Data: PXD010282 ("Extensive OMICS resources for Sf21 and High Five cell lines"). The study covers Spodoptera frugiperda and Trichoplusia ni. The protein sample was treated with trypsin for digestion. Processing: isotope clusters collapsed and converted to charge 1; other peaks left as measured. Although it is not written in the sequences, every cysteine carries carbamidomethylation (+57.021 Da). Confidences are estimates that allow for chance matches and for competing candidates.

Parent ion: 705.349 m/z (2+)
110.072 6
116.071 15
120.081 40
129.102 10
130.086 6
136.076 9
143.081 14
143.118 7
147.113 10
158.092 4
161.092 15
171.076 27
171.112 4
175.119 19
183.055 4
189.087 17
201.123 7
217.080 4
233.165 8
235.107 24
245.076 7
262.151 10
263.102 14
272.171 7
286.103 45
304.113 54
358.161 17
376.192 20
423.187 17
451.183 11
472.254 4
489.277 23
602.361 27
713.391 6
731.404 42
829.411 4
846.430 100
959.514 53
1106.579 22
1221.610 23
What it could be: {"STDFIDELLNSR": "99%"}
PTMs: none
Share of listed intensity explained: 86%
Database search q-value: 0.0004
Interpreted peaks: y7 at 846.430, b3 at 304.113, y8 at 959.514, b3-H2O at 286.103, y6 at 731.404, immonium F at 120.081, y5 at 602.361, b2-H2O at 171.076, internal DF-CO at 235.107, y4 at 489.277, y10 at 1221.610, y9 at 1106.579, y3 at 376.192, y1 at 175.119, b2 at 189.087, internal IDE at 358.161, a4 at 423.187, a2 at 161.092, internal DF at 263.102, b4 at 451.183, y2 at 262.151, internal DE at 245.076, y6-H2O at 713.391, y1-NH3 at 158.092, y7-NH3 at 829.411, internal TD at 217.080, y4-NH3 at 472.254